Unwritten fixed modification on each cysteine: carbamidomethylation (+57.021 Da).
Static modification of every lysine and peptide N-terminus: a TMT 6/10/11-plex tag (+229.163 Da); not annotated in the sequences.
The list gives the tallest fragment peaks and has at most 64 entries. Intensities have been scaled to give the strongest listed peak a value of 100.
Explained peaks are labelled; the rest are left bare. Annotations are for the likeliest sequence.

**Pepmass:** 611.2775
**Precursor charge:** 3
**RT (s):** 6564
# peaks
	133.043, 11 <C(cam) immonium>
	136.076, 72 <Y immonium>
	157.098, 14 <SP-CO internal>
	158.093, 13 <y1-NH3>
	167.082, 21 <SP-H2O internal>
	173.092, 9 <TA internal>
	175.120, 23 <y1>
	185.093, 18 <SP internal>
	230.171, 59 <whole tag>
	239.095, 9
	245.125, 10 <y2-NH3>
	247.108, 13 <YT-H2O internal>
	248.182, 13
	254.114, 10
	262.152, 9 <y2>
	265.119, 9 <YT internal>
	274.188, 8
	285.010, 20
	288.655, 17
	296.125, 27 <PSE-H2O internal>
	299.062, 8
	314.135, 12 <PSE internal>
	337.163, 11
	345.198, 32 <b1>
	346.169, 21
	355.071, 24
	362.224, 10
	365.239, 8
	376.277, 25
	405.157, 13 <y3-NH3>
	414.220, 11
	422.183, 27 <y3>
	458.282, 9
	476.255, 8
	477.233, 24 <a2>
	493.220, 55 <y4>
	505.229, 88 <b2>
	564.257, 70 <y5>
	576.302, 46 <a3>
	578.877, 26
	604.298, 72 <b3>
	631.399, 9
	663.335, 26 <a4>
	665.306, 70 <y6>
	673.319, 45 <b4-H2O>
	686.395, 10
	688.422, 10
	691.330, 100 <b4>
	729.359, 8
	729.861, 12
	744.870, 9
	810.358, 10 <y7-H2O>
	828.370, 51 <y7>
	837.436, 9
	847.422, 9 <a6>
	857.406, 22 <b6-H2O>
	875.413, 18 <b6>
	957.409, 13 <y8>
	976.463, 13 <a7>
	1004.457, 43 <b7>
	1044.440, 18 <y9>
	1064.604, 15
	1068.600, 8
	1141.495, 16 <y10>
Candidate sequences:
  DCVSPSEYTAACSR (0.99)
Elemental formula: C71[13C]4H119N20[15N]O28S2 | Monoisotopic mass: 1830.8079 Da | Precursor mass error: +1.5 ppm | Intensity explained: 79% | Backbone bonds with an ion: 13 of 13 | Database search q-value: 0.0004 | Protein: Vacuolar protein sorting-associated protein 28 homolog (VPS28, Q9UK41) | Position in protein: 59-72 | Measured neutral mass: 1830.811 Da | Residues the ladder does not order: none

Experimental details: Sample origin: Homo sapiens. Sample conditions: material: lung tissue; clinical group: never-smoker lung adenocarcinoma without EGFR or ALK alteration; extract: tryptic peptides, high-pH reversed-phase fraction, global proteome; fraction: 13. Protease: trypsin. Fragment spectra were generated by HCD and measured on Q Exactive.